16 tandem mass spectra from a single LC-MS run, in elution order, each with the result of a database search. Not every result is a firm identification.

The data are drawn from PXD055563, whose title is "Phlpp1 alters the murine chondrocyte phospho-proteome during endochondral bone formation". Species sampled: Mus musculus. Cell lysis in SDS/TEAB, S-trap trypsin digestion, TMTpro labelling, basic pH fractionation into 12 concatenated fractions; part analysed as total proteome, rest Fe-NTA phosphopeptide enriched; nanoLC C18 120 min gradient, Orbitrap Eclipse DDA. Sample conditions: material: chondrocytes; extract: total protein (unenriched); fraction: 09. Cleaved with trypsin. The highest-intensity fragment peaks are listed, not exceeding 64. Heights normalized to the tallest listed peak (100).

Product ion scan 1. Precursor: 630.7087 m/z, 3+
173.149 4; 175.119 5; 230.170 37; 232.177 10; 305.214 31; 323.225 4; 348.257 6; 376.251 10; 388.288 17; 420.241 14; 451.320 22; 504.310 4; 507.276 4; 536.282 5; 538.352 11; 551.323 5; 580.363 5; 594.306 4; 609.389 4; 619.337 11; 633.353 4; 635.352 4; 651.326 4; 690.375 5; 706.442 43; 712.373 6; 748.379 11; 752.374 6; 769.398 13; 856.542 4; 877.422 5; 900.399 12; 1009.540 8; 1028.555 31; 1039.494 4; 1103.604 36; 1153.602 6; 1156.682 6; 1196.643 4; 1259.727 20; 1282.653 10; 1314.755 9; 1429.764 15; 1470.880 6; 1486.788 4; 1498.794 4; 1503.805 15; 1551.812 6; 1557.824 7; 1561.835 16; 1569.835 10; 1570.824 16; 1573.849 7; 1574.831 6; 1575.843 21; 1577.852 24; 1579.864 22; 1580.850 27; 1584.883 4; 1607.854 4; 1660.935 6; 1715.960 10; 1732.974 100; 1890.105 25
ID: (+304.21)-DSSGTK(+304.21)PASK(+304.21) (0.90)
Modifications: a TMTpro tag on the N-terminus, a TMTpro tag on K6 and a TMTpro tag on K10
Explained intensity: 21%
From protein: Host cell factor 1 (Hcfc1, Q61191)
Protein positions: 2016-2025
Ion assignments: 305.214 (tag ion), 420.241 (b1), 451.320 (y1), 507.276 (b2), 538.352 (y2), 594.306 (b3), 609.389 (y3), 651.326 (b4), 706.442 (y4), 752.374 (b5), 1470.880 (y9), 1890.105 (p)

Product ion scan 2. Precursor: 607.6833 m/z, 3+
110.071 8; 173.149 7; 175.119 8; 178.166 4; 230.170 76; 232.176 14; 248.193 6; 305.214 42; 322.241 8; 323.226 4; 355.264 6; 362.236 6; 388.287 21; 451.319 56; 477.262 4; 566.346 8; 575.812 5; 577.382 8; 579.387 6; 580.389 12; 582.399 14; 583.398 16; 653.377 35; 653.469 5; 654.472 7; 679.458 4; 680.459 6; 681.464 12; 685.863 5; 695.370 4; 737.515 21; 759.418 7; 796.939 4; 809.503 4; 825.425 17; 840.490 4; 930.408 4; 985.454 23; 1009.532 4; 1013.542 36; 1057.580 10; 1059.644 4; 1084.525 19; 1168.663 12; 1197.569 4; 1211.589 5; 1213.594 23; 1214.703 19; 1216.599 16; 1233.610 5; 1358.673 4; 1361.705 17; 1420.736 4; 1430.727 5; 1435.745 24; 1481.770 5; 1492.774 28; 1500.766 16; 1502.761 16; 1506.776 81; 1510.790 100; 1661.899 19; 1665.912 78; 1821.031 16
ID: (+304.21)-K(+304.21)VC(+57.02)GDSDK(+304.21) (0.99)
Modifications: a TMTpro tag on the N-terminus, a TMTpro tag on K1, carbamidomethylation on C3 and a TMTpro tag on K8
Explained intensity: 24%
From protein: T-complex protein 1 subunit zeta (Cct6a, P80317)
Protein positions: 280-287
Ion assignments: 305.214 (tag ion), 451.319 (y1), 566.346 (y2), 653.377 (y3), 685.863 (b7^2+), 737.515 (b1), 825.425 (y5), 985.454 (y6), 1084.525 (y7), 1168.663 (b5), 1821.031 (p)

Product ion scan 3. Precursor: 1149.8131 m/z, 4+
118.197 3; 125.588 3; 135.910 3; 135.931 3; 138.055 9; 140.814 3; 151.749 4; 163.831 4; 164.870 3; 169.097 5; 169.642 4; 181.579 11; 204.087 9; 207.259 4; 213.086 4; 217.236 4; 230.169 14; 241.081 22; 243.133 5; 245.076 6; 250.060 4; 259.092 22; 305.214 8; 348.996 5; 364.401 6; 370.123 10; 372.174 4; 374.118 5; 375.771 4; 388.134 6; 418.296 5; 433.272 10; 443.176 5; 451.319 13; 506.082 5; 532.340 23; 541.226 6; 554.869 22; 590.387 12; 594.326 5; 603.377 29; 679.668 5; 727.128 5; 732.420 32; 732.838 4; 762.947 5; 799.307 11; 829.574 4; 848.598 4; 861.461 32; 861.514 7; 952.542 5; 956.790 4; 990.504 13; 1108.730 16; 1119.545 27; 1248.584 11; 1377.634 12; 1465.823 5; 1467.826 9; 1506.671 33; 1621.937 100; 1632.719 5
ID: (+304.21)-GAVAEEEEEEEPAAGEDEELEEEAVPTEDAPQK(+304.21)K(+304.21) (0.90)
Modifications: a TMTpro tag on the N-terminus, a TMTpro tag on K33 and a TMTpro tag on K34
Explained intensity: 73%
From protein: Small subunit processome component 20 homolog (Utp20, Q5XG71)
Protein positions: 873-906
Ion assignments: 169.097 (int. PA), 241.081 (int. EE-H2O), 243.133 (int. EL), 245.076 (int. ED), 259.092 (int. EE), 305.214 (tag ion), 370.123 (int. EEE-H2O), 372.174 (int. EEL), 374.118 (int. EDE), 388.134 (int. EEE), 433.272 (b2), 443.176 (int. PTED), 451.319 (y1), 532.340 (b3), 541.226 (int. PAAGED), 554.869 (y4^2+), 590.387 (y5^2+), 603.377 (b4), 732.420 (b5), 762.947 (y8^2+), 861.461 (b6), 952.542 (y12-NH3^2+), 990.504 (b7), 1108.730 (y4), 1119.545 (b8), 1248.584 (b9), 1377.634 (b10), 1506.671 (b11), 1621.937 (y9)

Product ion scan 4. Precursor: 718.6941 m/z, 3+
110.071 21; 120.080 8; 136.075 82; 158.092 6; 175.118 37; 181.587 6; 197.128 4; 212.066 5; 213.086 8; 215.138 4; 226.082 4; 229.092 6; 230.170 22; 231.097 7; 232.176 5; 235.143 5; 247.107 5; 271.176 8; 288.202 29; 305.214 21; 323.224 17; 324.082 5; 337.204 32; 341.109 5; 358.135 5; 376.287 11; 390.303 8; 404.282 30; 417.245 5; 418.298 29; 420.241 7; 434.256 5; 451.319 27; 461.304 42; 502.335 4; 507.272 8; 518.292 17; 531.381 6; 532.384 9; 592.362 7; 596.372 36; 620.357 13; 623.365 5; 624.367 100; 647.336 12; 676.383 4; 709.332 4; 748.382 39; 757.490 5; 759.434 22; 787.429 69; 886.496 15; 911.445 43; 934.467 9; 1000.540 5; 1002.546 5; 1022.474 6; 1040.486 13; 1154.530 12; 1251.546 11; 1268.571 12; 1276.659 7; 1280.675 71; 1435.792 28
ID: (+304.21)-VGYYVNNEYTETELR (0.99)
Modifications: a TMTpro tag on the N-terminus
Explained intensity: 64%
From protein: Histone chaperone ASF1A (Asf1a, Q9CQE6)
Protein positions: 109-123
Ion assignments: 136.075 (Y immonium), 158.092 (y1-NH3), 175.118 (y1), 213.086 (int. TE-H2O), 229.092 (int. NN), 231.097 (int. TE), 271.176 (y2-NH3), 288.202 (y2), 305.214 (tag ion), 358.135 (int. NNE), 376.287 (a1), 404.282 (b1), 417.245 (y3), 461.304 (b2), 518.292 (y4), 596.372 (a3), 624.367 (b3), 647.336 (y5), 748.382 (y6), 759.434 (a4), 787.429 (b4), 886.496 (b5), 911.445 (y7), 1000.540 (b6), 1022.474 (y8-H2O), 1040.486 (y8), 1154.530 (y9), 1251.546 (y10-NH3), 1268.571 (y10)
Likely interfering peptide: (+304.21)-ELEEEITLR, charge 2, m/z 718.40; its peaks: 502.335 (y4), 676.383 (b3), 934.467 (b5), 1002.546 (y8)

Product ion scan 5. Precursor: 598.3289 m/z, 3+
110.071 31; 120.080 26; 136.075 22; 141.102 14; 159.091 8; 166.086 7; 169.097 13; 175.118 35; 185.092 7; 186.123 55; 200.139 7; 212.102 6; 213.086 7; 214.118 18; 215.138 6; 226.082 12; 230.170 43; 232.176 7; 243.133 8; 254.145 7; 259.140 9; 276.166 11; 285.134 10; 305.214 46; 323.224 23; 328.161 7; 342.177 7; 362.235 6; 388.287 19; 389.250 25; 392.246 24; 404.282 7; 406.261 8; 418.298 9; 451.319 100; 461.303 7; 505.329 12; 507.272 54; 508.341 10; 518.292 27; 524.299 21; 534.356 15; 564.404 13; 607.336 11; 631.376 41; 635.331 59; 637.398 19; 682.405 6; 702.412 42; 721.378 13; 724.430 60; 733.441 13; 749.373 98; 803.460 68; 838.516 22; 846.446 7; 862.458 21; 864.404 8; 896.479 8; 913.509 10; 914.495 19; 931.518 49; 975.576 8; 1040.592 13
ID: (+304.21)-SDQNLQTALELTR (0.99)
Modifications: a TMTpro tag on the N-terminus
Explained intensity: 52%
From protein: Importin-7 (Ipo7, Q9EPL8)
Protein positions: 490-502
Ion assignments: 175.118 (y1), 186.123 (y3-H2O^2+), 215.138 (int. LT), 243.133 (int. LE), 259.140 (y2-NH3), 276.166 (y2), 305.214 (tag ion), 389.250 (y3), 392.246 (b1), 507.272 (b2), 518.292 (y4), 607.336 (a3), 631.376 (y5), 635.331 (b3), 702.412 (y6), 721.378 (a4), 749.373 (b4), 803.460 (y7), 862.458 (b5), 913.509 (y8-H2O), 914.495 (y8-NH3), 931.518 (y8)

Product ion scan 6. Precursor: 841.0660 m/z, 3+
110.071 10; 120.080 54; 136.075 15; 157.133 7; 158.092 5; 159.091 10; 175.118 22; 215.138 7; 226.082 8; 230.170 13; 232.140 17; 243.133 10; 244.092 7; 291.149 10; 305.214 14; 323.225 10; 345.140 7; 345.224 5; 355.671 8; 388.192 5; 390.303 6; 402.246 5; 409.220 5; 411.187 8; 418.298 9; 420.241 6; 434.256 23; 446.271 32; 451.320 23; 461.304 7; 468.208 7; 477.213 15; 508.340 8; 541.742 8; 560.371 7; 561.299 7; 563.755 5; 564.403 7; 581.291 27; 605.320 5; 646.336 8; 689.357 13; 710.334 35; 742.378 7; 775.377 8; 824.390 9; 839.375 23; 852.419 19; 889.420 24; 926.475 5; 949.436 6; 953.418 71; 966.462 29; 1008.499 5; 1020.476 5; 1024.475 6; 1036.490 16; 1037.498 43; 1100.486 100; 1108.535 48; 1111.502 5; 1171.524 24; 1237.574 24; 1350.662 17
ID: (+304.21)-EM(+15.99)EENFALEAANYQDTIGR (0.99)
Modifications: a TMTpro tag on the N-terminus and oxidation on M2
Explained intensity: 76%
From protein: Vimentin (Vim, P20152)
Protein positions: 346-364
Ion assignments: 120.080 (F immonium), 136.075 (Y immonium), 158.092 (y1-NH3), 175.118 (y1), 215.138 (int. TI), 226.082 (int. EN-H2O), 232.140 (y2), 243.133 (int. LE), 244.092 (int. EN), 305.214 (tag ion), 345.140 (int. QDT), 345.224 (y3), 434.256 (b1), 446.271 (y4), 561.299 (y5), 581.291 (b2), 646.336 (b3-CH4SO), 689.357 (y6), 710.334 (b3), 775.377 (b4-CH4SO), 839.375 (b4), 852.419 (y7), 889.420 (b5-CH4SO), 949.436 (y8-NH3), 953.418 (b5), 966.462 (y8), 1020.476 (y9-NH3), 1036.490 (b6-CH4SO), 1037.498 (y9), 1100.486 (b6), 1108.535 (y10), 1171.524 (b7), 1237.574 (y11), 1350.662 (y12)

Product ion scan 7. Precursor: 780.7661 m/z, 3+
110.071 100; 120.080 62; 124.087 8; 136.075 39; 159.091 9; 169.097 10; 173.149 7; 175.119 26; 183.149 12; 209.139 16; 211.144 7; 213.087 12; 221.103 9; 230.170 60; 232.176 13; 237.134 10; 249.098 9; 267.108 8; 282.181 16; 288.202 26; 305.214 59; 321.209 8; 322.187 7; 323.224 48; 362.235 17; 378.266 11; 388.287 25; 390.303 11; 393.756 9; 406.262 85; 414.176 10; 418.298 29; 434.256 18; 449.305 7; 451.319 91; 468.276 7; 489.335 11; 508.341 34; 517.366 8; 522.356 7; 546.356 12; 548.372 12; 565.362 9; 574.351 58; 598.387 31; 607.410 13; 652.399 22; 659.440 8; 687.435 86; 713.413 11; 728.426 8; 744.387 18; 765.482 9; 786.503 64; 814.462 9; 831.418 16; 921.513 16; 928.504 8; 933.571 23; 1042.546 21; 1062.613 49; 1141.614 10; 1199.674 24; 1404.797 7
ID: (+304.21)-TPALVFEHVNNTDFK(+304.21) (0.99)
Modifications: a TMTpro tag on the N-terminus and a TMTpro tag on K15
Explained intensity: 60%
From protein: Casein kinase II subunit alpha (Csnk2a1, Q60737)
Protein positions: 108-122
Ion assignments: 110.071 (H immonium), 120.080 (F immonium), 169.097 (int. PA), 209.139 (int. HV-CO), 237.134 (int. HV), 249.098 (int. EH-H2O), 267.108 (int. EH), 282.181 (int. PAL), 305.214 (tag ion), 378.266 (a1), 406.262 (b1), 414.176 (int. FEH), 451.319 (y1), 546.356 (a3), 574.351 (b3), 598.387 (y2), 659.440 (a4), 687.435 (b4), 713.413 (y3), 786.503 (b5), 814.462 (y4), 928.504 (y5), 933.571 (b6), 1042.546 (y6), 1062.613 (b7), 1141.614 (y7), 1199.674 (b8)

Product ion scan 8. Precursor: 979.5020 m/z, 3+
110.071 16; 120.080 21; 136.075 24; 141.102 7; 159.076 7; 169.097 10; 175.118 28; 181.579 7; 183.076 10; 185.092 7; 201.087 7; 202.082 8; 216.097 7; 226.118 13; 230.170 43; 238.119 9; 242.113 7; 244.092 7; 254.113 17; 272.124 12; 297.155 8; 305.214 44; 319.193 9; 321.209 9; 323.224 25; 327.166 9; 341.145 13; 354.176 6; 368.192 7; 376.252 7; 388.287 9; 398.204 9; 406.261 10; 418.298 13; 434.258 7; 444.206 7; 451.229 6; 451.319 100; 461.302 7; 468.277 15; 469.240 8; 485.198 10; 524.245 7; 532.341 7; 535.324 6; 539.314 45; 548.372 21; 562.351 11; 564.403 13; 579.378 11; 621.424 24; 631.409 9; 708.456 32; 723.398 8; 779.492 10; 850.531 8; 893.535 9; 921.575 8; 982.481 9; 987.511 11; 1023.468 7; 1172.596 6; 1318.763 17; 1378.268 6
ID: (+42.01)-ASASSGPAAAGFSSLDAGAPAGTAAAASGIK(+304.21) (0.90)
Modifications: acetylation on the N-terminus and a TMTpro tag on K31
Explained intensity: 47%
From protein: Isoform 2 of Phosphatidylinositol 4-phosphate 5-kinase type-1 alpha (Pip5k1a, P70182-2)
Protein positions: 2-32
Ion assignments: 120.080 (F immonium), 183.076 (b2-H2O), 201.087 (b2), 216.097 (int. ASG), 226.118 (int. GPA), 242.113 (int. SGP), 244.092 (int. DAG), 254.113 (b3-H2O), 272.124 (b3), 297.155 (int. GPAA), 305.214 (tag ion), 327.166 (int. PAGT), 341.145 (b4-H2O), 368.192 (int. PAAAG), 398.204 (int. PAGTA), 451.319 (y1), 469.240 (int. PAGTAA), 485.198 (b6-H2O), 564.403 (y2), 621.424 (y3), 708.456 (y4), 779.492 (y5), 850.531 (y6), 921.575 (y7), 1318.763 (y12)

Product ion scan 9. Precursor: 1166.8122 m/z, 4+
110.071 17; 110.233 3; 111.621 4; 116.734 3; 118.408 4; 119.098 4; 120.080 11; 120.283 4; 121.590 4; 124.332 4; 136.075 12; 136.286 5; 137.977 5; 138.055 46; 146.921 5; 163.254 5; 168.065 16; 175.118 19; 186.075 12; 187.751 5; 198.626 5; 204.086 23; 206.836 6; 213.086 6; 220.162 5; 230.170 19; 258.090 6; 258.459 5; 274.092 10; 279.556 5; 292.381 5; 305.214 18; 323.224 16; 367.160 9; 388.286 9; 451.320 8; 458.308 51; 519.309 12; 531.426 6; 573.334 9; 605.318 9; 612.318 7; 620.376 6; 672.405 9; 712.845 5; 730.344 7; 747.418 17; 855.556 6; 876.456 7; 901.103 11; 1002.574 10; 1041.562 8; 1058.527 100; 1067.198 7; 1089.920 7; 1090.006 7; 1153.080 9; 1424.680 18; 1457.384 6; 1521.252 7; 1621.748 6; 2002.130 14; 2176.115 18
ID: (+304.21)-VDIDEFDENK(+304.21)FVDEHEEAAAAAGEPGPDPC(+57.02)EVDGLLR (0.90)
Modifications: a TMTpro tag on the N-terminus, a TMTpro tag on K10 and carbamidomethylation on C30
Explained intensity: 42%
From protein: Actin-related protein 2/3 complex subunit 5-like protein (Arpc5l, Q9D898)
Protein positions: 13-49
Ion assignments: 110.071 (H immonium), 120.080 (F immonium), 175.118 (y1), 305.214 (tag ion), 367.160 (int. PGPD), 458.308 (y4), 519.309 (b2), 573.334 (y5), 672.405 (y6), 712.845 (y13^2+), 747.418 (b4), 876.456 (b5), 1058.527 (y9), 1424.680 (y13)

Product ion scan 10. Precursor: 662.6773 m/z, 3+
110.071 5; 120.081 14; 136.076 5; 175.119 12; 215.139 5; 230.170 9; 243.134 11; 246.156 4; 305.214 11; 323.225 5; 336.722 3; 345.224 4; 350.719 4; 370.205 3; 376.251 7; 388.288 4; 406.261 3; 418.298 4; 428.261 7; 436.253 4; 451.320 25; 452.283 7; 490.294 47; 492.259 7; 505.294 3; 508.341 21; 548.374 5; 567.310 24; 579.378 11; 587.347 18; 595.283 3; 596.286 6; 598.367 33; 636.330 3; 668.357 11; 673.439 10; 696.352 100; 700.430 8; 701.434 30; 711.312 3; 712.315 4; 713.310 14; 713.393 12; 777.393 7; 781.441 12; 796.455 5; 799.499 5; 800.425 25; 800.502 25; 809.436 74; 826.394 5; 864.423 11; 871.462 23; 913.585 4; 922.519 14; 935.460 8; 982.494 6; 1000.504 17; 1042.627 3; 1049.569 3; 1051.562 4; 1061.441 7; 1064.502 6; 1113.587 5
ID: (+304.21)-FDEILEASDGIM(+15.99)VAR (0.99)
Modifications: a TMTpro tag on the N-terminus and oxidation on M12
Explained intensity: 57%
From protein: Pyruvate kinase PKM (Pkm, P52480)
Protein positions: 280-294
Ion assignments: 120.081 (F immonium), 175.119 (y1), 246.156 (y2), 305.214 (tag ion), 345.224 (y3), 428.261 (y4-CH4SO), 452.283 (b1), 492.259 (y4), 567.310 (b2), 598.367 (y6-CH4SO), 668.357 (a3), 696.352 (b3), 713.393 (y7-CH4SO), 777.393 (y7), 781.441 (a4), 800.425 (y8-CH4SO), 809.436 (b4), 864.423 (y8), 871.462 (y9-CH4SO), 922.519 (b5), 935.460 (y9), 1000.504 (y10-CH4SO), 1051.562 (b6), 1064.502 (y10), 1113.587 (y11-CH4SO)

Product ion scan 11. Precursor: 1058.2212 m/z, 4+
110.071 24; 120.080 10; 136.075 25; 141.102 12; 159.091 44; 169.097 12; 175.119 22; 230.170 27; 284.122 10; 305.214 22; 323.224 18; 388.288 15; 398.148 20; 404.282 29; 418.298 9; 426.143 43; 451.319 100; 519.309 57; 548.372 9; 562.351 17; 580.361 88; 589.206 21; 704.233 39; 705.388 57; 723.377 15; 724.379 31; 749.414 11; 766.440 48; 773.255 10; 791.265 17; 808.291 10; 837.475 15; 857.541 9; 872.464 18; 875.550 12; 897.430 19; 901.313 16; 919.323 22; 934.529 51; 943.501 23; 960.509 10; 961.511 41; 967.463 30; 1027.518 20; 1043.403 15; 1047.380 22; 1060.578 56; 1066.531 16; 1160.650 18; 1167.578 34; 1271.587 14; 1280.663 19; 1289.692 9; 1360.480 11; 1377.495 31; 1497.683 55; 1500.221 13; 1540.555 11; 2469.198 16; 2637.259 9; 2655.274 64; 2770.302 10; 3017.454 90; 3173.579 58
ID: (+42.01)-MDHYDSQQTNDYMQPEEDWDRDLLLDPAWEK(+304.21) (0.90)
Modifications: acetylation on the N-terminus and a TMTpro tag on K31
Explained intensity: 45%
From protein: Alpha-actinin-1 (Actn1, Q7TPR4)
Protein positions: 1-31
Ion assignments: 110.071 (H immonium), 136.075 (Y immonium), 141.102 (int. PA-CO), 159.091 (W immonium), 169.097 (int. PA), 284.122 (int. DPA), 305.214 (tag ion), 398.148 (a3), 426.143 (b3), 451.319 (y1), 562.351 (y2-H2O), 580.361 (y2), 589.206 (b4), 704.233 (b5), 749.414 (y3-NH3), 766.440 (y3), 773.255 (b6-H2O), 791.265 (b6), 837.475 (y4), 901.313 (b7-H2O), 919.323 (b7), 934.529 (y5), 1047.380 (b8), 1167.578 (y16^2+), 1360.480 (b11-NH3), 1377.495 (b11), 1540.555 (b12)

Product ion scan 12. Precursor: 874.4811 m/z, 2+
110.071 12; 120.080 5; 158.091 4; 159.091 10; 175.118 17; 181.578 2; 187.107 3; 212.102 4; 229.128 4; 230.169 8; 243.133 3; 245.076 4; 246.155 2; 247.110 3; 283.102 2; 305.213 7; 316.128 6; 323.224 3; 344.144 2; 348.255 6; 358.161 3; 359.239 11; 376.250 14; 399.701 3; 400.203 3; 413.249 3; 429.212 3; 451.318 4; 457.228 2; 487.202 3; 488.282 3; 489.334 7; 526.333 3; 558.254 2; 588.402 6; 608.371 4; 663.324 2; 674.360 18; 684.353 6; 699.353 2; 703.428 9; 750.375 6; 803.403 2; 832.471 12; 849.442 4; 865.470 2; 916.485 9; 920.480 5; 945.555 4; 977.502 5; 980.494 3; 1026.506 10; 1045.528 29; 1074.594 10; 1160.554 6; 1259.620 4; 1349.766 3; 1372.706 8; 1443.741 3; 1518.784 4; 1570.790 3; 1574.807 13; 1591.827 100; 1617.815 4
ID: (+304.21)-ALVDELEWEIAR (0.99)
Modifications: a TMTpro tag on the N-terminus
Explained intensity: 49%
From protein: Protein canopy homolog 2 (Cnpy2, Q9QXT0)
Protein positions: 33-44
Ion assignments: 158.091 (y1-NH3), 159.091 (W immonium), 175.118 (y1), 229.128 (y2-NH3), 243.133 (int. EL), 245.076 (int. DE), 246.155 (y2), 305.213 (tag ion), 316.128 (int. EW), 344.144 (int. VDE), 348.255 (a1), 358.161 (int. DEL), 359.239 (y3), 376.250 (b1), 429.212 (int. LEW), 457.228 (int. LVDE), 487.202 (int. DELE), 488.282 (y4), 489.334 (b2), 558.254 (int. ELEW), 588.402 (b3), 674.360 (y5), 703.428 (b4), 803.403 (y6), 832.471 (b5), 865.470 (p-H2O^2+), 916.485 (y7), 945.555 (b6), 1045.528 (y8), 1074.594 (b7), 1160.554 (y9), 1259.620 (y10), 1372.706 (y11)

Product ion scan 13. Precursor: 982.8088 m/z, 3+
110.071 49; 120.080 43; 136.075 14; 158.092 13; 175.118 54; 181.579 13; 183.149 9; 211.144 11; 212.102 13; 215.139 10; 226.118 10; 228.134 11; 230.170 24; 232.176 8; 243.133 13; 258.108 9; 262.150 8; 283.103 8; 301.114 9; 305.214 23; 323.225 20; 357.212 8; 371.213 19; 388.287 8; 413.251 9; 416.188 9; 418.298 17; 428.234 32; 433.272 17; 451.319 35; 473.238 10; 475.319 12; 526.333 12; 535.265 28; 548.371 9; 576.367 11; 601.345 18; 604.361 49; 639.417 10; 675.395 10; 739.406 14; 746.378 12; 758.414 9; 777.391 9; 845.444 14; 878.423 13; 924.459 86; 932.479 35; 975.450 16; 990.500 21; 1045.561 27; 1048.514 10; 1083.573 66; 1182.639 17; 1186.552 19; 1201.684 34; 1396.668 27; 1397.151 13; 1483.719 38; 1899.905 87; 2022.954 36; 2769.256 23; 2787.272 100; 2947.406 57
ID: (+304.21)-QLEEEDGSRDSPLFDFIESC(+57.02)LR (0.90)
Modifications: a TMTpro tag on the N-terminus and carbamidomethylation on C20
Explained intensity: 27%
From protein: Coatomer subunit gamma-1 (Copg1, Q9QZE5)
Protein positions: 239-260
Ion assignments: 120.080 (F immonium), 158.092 (y1-NH3), 175.118 (y1), 305.214 (tag ion), 416.188 (int. DGSR), 433.272 (b1), 473.238 (int. PLFD), 535.265 (y4), 675.395 (b3), 777.391 (y6), 924.459 (y7), 1048.514 (b6), 1186.552 (y9), 1483.719 (y12), 2022.954 (b15)

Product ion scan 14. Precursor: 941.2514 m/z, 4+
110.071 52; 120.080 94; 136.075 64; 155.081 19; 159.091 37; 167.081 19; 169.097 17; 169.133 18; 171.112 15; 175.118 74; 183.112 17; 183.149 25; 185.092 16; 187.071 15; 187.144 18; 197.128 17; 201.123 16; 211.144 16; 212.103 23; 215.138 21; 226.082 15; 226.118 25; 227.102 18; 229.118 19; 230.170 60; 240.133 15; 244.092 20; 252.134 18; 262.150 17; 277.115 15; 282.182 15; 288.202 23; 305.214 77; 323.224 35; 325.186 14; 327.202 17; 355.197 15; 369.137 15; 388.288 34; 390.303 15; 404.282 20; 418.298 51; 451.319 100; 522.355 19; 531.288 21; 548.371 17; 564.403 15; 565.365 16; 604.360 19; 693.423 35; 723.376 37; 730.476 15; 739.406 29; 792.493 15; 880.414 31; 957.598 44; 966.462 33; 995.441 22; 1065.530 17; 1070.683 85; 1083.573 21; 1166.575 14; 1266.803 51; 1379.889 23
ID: (+304.21)-GYK(+304.21)IPVIENLGATLDQFDAIDFSDNEIR (0.90)
Modifications: a TMTpro tag on the N-terminus and a TMTpro tag on K3
Explained intensity: 33%
Ion assignments: 120.080 (F immonium), 136.075 (Y immonium), 175.118 (y1), 288.202 (y2), 305.214 (tag ion), 531.288 (y4), 880.414 (y7), 957.598 (b3), 995.441 (y8), 1070.683 (b4), 1266.803 (b6), 1379.889 (b7)

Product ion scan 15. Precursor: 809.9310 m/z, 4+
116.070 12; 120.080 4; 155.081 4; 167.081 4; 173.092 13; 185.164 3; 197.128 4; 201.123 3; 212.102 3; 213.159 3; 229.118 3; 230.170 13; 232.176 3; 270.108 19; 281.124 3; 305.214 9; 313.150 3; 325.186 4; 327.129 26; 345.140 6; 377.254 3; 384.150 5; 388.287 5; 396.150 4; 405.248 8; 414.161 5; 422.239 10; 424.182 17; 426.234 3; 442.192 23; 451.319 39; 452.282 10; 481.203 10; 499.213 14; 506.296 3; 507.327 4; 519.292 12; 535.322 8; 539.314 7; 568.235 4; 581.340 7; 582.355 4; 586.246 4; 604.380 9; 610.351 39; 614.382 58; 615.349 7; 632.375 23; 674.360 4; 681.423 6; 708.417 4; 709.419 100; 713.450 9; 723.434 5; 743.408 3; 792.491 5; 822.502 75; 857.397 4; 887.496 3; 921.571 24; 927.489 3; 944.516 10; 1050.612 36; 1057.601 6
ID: (+304.21)-FSAVLVEPPPLNLPSAGLSSQELSGPGDGP (0.90)
Modifications: a TMTpro tag on the N-terminus
Explained intensity: 70%
From protein: Transcription intermediary factor 1-beta (Trim28, Q62318)
Protein positions: 805-834
Ion assignments: 116.070 (y1), 120.080 (F immonium), 155.081 (y2-H2O), 173.092 (y2), 185.164 (int. VL-CO), 201.123 (int. LS), 212.102 (int. GPG), 213.159 (int. VL), 229.118 (int. VE), 270.108 (y3-H2O), 305.214 (tag ion), 313.150 (int. PSAG), 325.186 (int. PLN), 327.129 (y4-H2O), 345.140 (y4), 405.248 (int. PPPL), 422.239 (int. PPLN), 424.182 (y5-H2O), 426.234 (int. PSAGL), 442.192 (y5), 452.282 (b1), 481.203 (y6-H2O), 499.213 (y6), 519.292 (int. PPPLN), 535.322 (int. PPLNL), 539.314 (b2), 568.235 (y7-H2O), 582.355 (a3), 586.246 (y7), 610.351 (b3), 632.375 (int. PPPLNL), 681.423 (a4), 709.419 (b4), 822.502 (b5), 921.571 (b6), 1050.612 (b7)

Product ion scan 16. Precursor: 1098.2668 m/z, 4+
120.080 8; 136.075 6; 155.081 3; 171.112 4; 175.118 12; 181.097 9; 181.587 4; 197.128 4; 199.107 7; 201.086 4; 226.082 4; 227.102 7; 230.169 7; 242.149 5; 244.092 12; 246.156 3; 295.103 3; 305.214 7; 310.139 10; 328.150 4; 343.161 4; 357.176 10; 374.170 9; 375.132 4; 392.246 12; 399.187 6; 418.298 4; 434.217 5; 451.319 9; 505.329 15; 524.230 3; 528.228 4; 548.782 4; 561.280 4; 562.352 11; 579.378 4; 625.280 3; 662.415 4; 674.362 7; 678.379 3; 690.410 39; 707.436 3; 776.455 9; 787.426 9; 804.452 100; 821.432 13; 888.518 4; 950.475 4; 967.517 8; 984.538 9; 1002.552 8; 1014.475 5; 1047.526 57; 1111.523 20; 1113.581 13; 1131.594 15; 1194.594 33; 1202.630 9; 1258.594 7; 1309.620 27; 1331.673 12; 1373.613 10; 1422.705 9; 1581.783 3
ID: (+304.21)-SLGQNPTEAELQDMINEVDADGNGTIDFPEFLTMM(+15.99)AR (0.45) / (+304.21)-SLGQNPTEAELQDMINEVDADGNGTIDFPEFLTM(+15.99)MAR (0.45)
Ion assignments (top candidate): 120.080 (F immonium), 171.112 (int. LG), 175.118 (y1), 181.097 (int. PT-H2O), 199.107 (int. PT), 201.086 (int. EA), 227.102 (int. PE), 242.149 (int. LQ), 244.092 (int. QD), 246.156 (y2), 305.214 (tag ion), 310.139 (int. PTE-H2O), 328.150 (int. PTE), 343.161 (int. NEV), 357.176 (int. LQD), 374.170 (int. FPE), 375.132 (int. QDM), 392.246 (b1), 399.187 (int. PTEA), 434.217 (y7-H2O^2+), 505.329 (b2), 524.230 (y4), 528.228 (int. PTEAE), 561.280 (y5-CH4SO), 562.352 (b3), 625.280 (y5), 662.415 (a4), 674.362 (y6-CH4SO), 690.410 (b4), 776.455 (a5), 787.426 (b5-NH3), 804.452 (b5), 821.432 (y7-CH4SO), 950.475 (y8-CH4SO), 984.538 (b7-H2O), 1002.552 (b7), 1014.475 (y8), 1047.526 (y9-CH4SO), 1111.523 (y9), 1113.581 (b8-H2O), 1131.594 (b8), 1194.594 (y10-CH4SO), 1202.630 (b9), 1258.594 (y10), 1309.620 (y11-CH4SO), 1331.673 (b10), 1373.613 (y11), 1422.705 (y12-CH4SO)